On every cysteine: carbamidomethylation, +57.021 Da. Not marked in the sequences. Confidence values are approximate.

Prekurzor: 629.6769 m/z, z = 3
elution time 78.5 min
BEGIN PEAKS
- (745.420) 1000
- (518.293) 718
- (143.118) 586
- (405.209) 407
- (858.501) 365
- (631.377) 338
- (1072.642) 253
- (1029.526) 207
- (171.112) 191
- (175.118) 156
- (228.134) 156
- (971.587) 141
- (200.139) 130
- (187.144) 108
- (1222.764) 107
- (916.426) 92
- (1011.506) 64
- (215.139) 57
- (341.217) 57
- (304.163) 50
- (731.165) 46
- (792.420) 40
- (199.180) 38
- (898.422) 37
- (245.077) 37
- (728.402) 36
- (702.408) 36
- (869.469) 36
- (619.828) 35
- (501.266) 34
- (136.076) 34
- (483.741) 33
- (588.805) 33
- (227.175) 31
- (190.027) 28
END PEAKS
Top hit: GLGTDEK(+114.04)TLINILTER
Assignment confidence: 0.99
Not ruled out: none
PTMs: a diglycine remnant of ubiquitin on K7
Molecular formula: C80H139N23O29
Precursor error: -1.1 ppm
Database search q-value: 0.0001
Protein match: Annexin A3 (Anxa3, O35639)
Residues: 33-48
What each peak is: y1 at 175.12, y2 at 304.16, y3 at 405.21, y4 at 518.29, y5 at 631.38, y6 at 745.42, y7 at 858.50, y8 at 971.59, y9 at 1072.64, b2 at 171.11, b3 at 228.13, b8 at 916.43, b9 at 1029.53, y4-NH3 at 501.27, y6-NH3 at 728.40, b8-H2O at 898.42, b9-H2O at 1011.51, b11-H2O^2 at 619.83, a2 at 143.12, a3 at 200.14, internal TL-CO at 187.14, internal LI-CO at 199.18, internal TL at 215.14, internal LI at 227.18, internal DE at 245.08, internal LIN at 341.22

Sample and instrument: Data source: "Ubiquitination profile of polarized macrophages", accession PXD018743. Sample source (organism): Mus musculus. Experimental condition: material: macrophages; treatment: lipopolysaccharide; extract: K-ε-GG ubiquitin remnant peptide enrichment. Proteolysis was carried out with trypsin. Fragmentation by HCD; spectra measured on Q Exactive.